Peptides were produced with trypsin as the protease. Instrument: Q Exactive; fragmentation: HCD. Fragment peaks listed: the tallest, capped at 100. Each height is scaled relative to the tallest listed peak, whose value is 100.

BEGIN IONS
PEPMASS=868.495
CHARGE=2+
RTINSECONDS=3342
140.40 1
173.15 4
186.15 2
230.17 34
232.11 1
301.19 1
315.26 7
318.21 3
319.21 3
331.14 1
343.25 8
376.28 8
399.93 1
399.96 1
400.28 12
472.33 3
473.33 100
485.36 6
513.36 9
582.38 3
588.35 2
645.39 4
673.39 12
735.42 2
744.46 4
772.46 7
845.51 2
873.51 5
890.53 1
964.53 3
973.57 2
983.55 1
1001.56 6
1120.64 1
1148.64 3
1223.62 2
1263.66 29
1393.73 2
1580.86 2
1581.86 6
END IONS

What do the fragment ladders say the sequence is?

The 2+ precursor at m/z 868.495 corresponds to a neutral mass of 1734.975 Da.

y ladder from the C-terminus, baseline water + proton = 19.018:
y1 376.28: +357.26 = K(+229.16)
y2 473.33: +97.05 = P
y3 588.35: +115.02 = D
y4 735.42: +147.07 = F
y6 964.53: +229.11 = possibly Q + T
y8 1223.62: +259.09 = possibly C(+57.02) + V, or M + Q
y10 1393.73: +170.11 = possibly A + V, or G + L/I
Difference between MH+ and the last y ion: 342.25 = L/I with the terminal +229.16

Series: b; read from: N-terminus; start: a proton (1.007):
b1 343.25: +342.24 = L/I with the terminal +229.16
b2 400.28: +57.03 = G
b3 513.36: +113.08 = L/I
b4 673.39: +160.03 = C(+57.02)
b5 772.46: +99.07 = V
b6 873.51: +101.05 = T
b7 1001.56: +128.05 = Q
b8 1148.64: +147.08 = F
b9 1263.66: +115.02 = D
From the last b ion up to MH+ less water: 454.31 = possibly K(+229.16) + P

The peptide assignment is (tmt)-LGIC(cam)VTQFDPK(tmt), for which the calculated mass is 1734.974 Da. The masses do not tell L from I, so that choice is not read from the ladders.

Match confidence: confident
Interpreted peaks: 230.17 [tag ion]; 315.26 [a_1]; 331.14 [int GIC(cam)]; 343.25 [b_1]; 376.28 [y_1]; 400.28 [b_2]; 473.33 [y_2]; 485.36 [a_3]; 513.36 [b_3]; 588.35 [y_3]; 645.39 [a_4]; 673.39 [b_4]; 735.42 [y_4]; 744.46 [a_5]; 772.46 [b_5]; 845.51 [a_6]; 873.51 [b_6]; 964.53 [y_6]; 973.57 [a_7]; 983.55 [b_7-H2O]; 1001.56 [b_7]; 1120.64 [a_8]; 1148.64 [b_8]; 1223.62 [y_8]; 1263.66 [b_9]; 1393.73 [y_10]